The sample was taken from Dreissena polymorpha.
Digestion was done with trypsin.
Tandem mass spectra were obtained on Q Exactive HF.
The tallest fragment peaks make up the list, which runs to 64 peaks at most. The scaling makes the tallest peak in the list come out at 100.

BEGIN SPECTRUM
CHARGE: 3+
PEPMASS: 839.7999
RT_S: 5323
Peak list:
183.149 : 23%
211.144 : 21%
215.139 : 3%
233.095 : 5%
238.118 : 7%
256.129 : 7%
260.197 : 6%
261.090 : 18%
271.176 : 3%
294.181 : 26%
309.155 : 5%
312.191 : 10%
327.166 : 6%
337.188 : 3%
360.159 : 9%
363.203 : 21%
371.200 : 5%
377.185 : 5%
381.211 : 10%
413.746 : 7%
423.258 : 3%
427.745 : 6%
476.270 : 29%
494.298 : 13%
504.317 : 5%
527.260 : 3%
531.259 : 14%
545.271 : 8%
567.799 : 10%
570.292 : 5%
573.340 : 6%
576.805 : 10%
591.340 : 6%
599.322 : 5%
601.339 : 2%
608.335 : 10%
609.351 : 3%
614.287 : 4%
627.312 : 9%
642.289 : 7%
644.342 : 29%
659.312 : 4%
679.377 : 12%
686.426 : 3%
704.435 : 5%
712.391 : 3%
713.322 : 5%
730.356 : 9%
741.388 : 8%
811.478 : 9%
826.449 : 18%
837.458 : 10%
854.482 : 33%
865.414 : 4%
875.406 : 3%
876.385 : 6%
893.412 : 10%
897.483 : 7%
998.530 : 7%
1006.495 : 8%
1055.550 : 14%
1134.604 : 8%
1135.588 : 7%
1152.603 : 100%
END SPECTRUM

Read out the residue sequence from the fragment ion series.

In neutral form, the 3+ precursor at m/z 839.7999 has a mass of 2516.378 Da.

y ions: C-terminus first, starting mass water plus a proton (19.018):
y2 260.197: +241.179 = a gap that fits K + L/I (order open)
y3 423.258: +163.061 = Y
y4 494.298: +71.040 = A
y5 608.335: +114.037 = N
y6 679.377: +71.042 = A
y7 826.449: +147.072 = F
y8 897.483: +71.034 = A
y9 998.530: +101.047 = T
y10 1055.550: +57.020 = G
y11 1152.603: +97.053 = P
What is left from the last y ion to MH+: 1364.78 = unidentified residues

Series: b; read from: N-terminus; start: a proton (1.007):
b2 261.090: +260.083 = a gap that fits E + M (order open)
b3 360.159: +99.069 = V
b4 531.259: +171.100 = K(+43.01)
b5 644.342: +113.083 = L/I
b6 741.388: +97.046 = P
b7 854.482: +113.094 = L/I

Given the precursor mass, the b ion at 854.482 and the y ion at 1152.603 break bonds that are 511.31 apart: unidentified residues

What the steps support is [260.083 Da]VK[Carbamyl]LPL[511.31 Da]PGTAFANAY[241.179 Da]; they leave the rest open. Read L as L or I.

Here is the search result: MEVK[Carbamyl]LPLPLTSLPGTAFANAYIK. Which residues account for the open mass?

260.083 = ME (calculated 260.083)
511.31 = PLTSL (calculated 511.301)
241.179 = IK (calculated 241.179)
The whole peptide comes to 2516.371 Da, against 2516.378 measured.

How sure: 90%
Explained peaks: y11 1152.60, b7 854.48, b8²⁺ 476.27, b5 644.34, internal-PLT-H2O 294.18, internal-LP-CO 183.15, internal-LP 211.14, b2 261.09, y7 826.45, y10 1055.55, b4 531.26, y4 494.30, y6 679.38, y11-H2O²⁺ 567.80, internal-PLT 312.19, y5 608.34, y11²⁺ 576.81, b7-NH3 837.46, b3 360.16, b5-NH3 627.31, internal-PGTAFA 545.27, b6 741.39, y11-NH3 1135.59, internal-PGT 256.13, y9 998.53, internal-PGT-H2O 238.12, y8 897.48, internal-PGTA 327.17, y2 260.20, b7²⁺ 427.75, internal-GTAF 377.19, a2 233.10, b6²⁺ 371.20, y3 423.26, internal-VK[Carbamyl] 271.18, internal-LT 215.14